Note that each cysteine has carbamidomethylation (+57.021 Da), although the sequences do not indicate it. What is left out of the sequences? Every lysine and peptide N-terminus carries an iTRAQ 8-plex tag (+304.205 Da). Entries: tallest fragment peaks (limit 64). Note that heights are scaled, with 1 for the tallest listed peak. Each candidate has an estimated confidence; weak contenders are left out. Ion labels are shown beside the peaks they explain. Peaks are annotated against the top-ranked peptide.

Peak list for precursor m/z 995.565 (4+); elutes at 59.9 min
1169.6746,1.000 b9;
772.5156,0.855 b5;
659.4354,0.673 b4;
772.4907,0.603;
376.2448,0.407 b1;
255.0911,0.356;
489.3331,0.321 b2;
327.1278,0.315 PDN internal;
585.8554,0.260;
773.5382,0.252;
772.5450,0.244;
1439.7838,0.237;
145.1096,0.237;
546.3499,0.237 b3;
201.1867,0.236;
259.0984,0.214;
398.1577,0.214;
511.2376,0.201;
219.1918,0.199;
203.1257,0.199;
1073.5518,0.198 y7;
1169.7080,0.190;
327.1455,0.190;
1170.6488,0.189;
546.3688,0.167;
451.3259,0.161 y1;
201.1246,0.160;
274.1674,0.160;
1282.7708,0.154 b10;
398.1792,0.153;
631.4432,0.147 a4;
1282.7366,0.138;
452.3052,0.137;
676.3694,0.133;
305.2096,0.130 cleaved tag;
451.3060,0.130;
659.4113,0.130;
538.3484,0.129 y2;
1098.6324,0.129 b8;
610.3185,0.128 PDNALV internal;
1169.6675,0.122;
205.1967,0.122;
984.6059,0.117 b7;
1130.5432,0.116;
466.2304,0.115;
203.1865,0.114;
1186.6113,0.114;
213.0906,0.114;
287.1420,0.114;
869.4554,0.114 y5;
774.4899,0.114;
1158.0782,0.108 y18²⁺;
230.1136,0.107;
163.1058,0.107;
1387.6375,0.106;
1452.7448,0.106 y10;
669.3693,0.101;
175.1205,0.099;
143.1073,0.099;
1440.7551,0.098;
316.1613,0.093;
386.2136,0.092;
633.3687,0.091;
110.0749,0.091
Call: AIGLLPDNALVGLISYGTQVQVHELGFAEMSK
Match confidence: 90%
Elemental formula: C166[13C]14H292N44[15N]2O52S | Intensity explained: 42% | Bond coverage: 15 of 31 | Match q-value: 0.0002 | Source protein: Protein transport protein SEC23 (Ahy_B03g061792, A0A444ZRY2) | Taxon: Arachis hypogaea | Measured neutral mass: 3978.231 Da

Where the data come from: In terms of species, the sample is from Arachis hypogaea. Conditions of this sample: run type: fraction series; material: shell; extract: high-pH reversed-phase peptide fraction; itraq channels: mixed treatment conditions. Protein digestion was performed with trypsin. Spectra were acquired on TripleTOF 5600.